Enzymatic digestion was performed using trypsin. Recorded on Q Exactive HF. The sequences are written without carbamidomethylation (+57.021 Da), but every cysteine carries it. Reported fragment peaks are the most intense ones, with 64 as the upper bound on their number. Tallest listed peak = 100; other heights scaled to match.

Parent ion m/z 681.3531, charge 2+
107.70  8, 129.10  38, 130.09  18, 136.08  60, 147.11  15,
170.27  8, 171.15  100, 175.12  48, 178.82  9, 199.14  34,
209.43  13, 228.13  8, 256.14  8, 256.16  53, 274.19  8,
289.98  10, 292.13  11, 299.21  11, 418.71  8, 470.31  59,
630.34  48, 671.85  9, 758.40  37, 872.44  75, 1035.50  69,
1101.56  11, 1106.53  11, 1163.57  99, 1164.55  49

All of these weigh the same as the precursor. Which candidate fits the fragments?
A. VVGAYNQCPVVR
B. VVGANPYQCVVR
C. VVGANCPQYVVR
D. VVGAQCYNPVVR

A: VVGAYNQCPVVR. The b and y ions that match come to 11 for A, 7 for B, 7 for C and 8 for D.

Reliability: confident, 99%
Fragment assignments: {"171.15": "a2", "1163.57": "y10", "872.44": "y7", "1035.50": "y8", "136.08": "immonium Y", "470.31": "y4", "256.16": "b3", "630.34": "y5", "175.12": "y1", "758.40": "y6", "199.14": "b2", "1106.53": "y9", "292.13": "int GAY", "274.19": "y2", "228.13": "int VGA"}